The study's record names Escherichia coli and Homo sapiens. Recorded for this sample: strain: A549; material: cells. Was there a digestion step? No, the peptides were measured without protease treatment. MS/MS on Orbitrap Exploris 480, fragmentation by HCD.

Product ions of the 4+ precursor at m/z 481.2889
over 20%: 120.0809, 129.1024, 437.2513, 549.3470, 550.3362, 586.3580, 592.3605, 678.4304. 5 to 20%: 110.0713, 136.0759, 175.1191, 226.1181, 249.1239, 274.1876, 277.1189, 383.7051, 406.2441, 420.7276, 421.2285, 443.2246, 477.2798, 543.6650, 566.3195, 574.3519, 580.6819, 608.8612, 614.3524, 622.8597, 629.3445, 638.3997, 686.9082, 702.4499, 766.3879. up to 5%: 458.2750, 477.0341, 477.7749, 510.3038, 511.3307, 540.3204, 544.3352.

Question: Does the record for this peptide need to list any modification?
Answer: No modification to report.

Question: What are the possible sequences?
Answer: FENKKKKNNIKLYVR
Estimated probability: 99%

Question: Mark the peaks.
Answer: 120.0809 immonium F, 136.0759 immonium Y, 175.1191 y1, 249.1239 a2, 274.1876 y2, 277.1189 b2, 437.2513 y3, 458.2750 b11^3, 477.0341 precursor-NH3^4, 510.3038 y8^2, 511.3307 y12^3, 549.3470 y13^3, 550.3362 y4, 566.3195 b9^2, 574.3519 y9^2, 592.3605 y14^3, 614.3524 b10-NH3^2, 622.8597 b10^2, 629.3445 b5-H2O, 638.3997 y10^2, 678.4304 y5, 686.9082 b11^2, 702.4499 y11^2

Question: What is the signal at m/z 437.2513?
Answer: The m/z 437.2513 peak is y3, meaning the last 3 residues (YVR), charge 1+.